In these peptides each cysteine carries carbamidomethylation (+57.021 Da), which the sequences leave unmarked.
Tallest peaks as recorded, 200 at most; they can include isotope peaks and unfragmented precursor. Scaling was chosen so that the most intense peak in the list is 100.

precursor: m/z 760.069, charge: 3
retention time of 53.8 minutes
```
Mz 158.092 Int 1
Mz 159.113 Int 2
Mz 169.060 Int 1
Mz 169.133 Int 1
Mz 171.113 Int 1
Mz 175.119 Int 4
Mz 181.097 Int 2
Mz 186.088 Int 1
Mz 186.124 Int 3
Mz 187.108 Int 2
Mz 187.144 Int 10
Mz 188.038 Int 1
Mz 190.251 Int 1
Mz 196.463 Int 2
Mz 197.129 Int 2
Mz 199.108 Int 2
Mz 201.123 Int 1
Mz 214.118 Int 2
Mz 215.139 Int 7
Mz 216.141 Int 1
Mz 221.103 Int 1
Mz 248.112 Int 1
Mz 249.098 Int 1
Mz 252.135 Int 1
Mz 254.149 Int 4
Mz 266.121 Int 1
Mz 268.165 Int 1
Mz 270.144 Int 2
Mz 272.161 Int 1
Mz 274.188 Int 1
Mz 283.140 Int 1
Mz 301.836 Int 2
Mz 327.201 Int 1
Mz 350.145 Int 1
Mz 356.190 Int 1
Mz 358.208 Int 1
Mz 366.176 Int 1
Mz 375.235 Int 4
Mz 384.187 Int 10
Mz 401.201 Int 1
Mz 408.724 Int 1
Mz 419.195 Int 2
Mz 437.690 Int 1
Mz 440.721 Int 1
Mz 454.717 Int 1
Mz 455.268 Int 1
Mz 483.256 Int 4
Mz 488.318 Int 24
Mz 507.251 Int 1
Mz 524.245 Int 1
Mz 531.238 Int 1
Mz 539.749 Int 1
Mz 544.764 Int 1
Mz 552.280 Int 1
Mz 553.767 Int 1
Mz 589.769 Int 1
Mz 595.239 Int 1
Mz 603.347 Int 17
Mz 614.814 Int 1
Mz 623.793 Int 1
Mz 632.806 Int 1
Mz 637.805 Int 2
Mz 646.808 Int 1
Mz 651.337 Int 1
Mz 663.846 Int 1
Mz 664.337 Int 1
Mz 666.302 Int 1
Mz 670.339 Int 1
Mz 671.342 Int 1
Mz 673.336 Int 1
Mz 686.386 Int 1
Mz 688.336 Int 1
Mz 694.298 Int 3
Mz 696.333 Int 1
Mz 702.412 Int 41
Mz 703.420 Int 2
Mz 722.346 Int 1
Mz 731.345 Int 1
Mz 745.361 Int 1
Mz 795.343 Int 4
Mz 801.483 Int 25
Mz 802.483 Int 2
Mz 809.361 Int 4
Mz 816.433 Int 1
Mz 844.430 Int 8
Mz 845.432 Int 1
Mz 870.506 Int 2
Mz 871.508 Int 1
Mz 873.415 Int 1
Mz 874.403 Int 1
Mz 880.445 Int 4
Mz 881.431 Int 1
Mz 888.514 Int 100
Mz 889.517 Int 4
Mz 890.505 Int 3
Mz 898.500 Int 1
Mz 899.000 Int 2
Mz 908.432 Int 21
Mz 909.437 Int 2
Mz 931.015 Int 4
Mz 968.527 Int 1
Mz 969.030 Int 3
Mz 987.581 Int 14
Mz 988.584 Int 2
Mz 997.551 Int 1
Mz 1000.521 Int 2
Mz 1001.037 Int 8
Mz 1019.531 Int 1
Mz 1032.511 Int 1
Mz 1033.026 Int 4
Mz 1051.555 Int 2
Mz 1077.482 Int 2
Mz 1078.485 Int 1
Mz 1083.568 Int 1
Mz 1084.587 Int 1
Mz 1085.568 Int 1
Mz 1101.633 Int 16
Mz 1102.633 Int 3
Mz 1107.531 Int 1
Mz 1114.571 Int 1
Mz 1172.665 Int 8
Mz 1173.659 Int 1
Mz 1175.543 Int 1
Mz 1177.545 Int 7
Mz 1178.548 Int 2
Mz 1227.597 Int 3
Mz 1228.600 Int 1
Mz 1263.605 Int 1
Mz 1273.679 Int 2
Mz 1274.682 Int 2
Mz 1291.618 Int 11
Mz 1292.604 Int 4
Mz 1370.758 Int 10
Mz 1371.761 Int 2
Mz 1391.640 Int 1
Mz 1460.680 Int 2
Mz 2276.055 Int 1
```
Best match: LTGM(ox)SM(ox)RVPTANVSVVDLTVR [near certain]
Mods: oxidation on M4 and oxidation on M6 | Share of listed intensity explained: 77% | Bond coverage: 16 of 20 | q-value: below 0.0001 | Protein: Glyceraldehyde-3-phosphate dehydrogenase (GPD, Q8WZN0) | Protein's organism: Sordaria macrospora | Order not fixed by the main ion series: L1-T2, S5-R7, P9-T10
Assigned peaks:
y1: 175.119
y2: 274.188
y3: 375.235
y4: 488.318
y5: 603.347
y6: 702.412
y7: 801.483
y8: 888.514
y9: 987.581
y10: 1101.633
y11: 1172.665
y13: 1370.758
b2: 215.139
b3: 272.161
b4: 419.195
b7: 809.361
b8: 908.432
b8++: 454.717
b10++: 553.767
b12: 1291.618
y1-NH3: 158.092
y3-NH3: 358.208
y8-H2O: 870.506
y10-NH3: 1084.587
b2-H2O: 197.129
b3-H2O: 254.149
b7-CH4SO: 745.361
b8-CH4SO: 844.430
b10-H2O++: 544.764
b14-NH3: 1460.680
a2: 187.144
int VS-CO: 159.113
int PT-CO: 171.113
int PT-H2O: 181.097
int AN: 186.088
int NV-CO: 186.124
int VS: 187.108
int PT: 199.108
int TV: 201.123
int NV: 214.118
int PTA-H2O: 252.135
int PTA: 270.144
int PTAN: 384.187
int SVVD: 401.201
int PTANV: 483.256
b2 iso1: 216.141
y6 iso1: 703.420
y7 iso1: 802.483
b8-CH4SO iso1: 845.432
y8-H2O iso1: 871.508
y8 iso1: 889.517
b8 iso1: 909.437
y9 iso1: 988.584
y10 iso1: 1102.633
y11 iso1: 1173.659
y13 iso1: 1371.761

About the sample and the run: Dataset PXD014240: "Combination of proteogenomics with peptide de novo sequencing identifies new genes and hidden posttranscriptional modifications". The specimen is from Sordaria macrospora. Conditions of this sample: strain: R19027 (wild type); genotype: wild type; genome: PRJNA391581; material: mycelium; time: 7 days; medium: BMM liquid medium; method: trypsin digestion, pH 8. Digestion: trypsin.